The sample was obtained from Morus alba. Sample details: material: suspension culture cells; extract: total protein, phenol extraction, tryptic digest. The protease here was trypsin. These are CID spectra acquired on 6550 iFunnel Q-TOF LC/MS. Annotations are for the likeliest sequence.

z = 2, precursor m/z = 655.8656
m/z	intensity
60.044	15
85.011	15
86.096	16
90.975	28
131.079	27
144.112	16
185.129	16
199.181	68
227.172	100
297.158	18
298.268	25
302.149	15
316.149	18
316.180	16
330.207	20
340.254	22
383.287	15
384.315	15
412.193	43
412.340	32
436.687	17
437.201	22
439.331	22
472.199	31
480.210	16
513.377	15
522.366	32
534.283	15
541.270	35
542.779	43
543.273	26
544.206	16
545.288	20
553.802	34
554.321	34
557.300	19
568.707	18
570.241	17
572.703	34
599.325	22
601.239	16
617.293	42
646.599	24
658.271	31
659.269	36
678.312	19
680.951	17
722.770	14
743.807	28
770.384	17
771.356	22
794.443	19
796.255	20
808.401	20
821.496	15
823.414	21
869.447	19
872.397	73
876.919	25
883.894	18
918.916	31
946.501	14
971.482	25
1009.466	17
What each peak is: b2 = 227.172 | y8 = 872.397 | a2 = 199.181 | y10^2+ = 542.779 | b5-18 = 522.366 | y6 = 658.271 | y4 = 472.199 | y9 = 971.482 | y11^2+ = 599.325 | y7 = 771.356 | b3 = 340.254 | b4 = 439.331 | Imm-L/I = 86.096
Sequences that fit:
* LLLVTLGEHGCR - 99%
Mods: none
Molecular formula: C57H99N17O16S
Theoretical neutral mass: 1309.7176 Da
Bonds covered: 7 of 11
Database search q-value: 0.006
Precursor neutral mass: 1309.717 Da
Order not fixed by the main ion series: G7-E8, H9-R12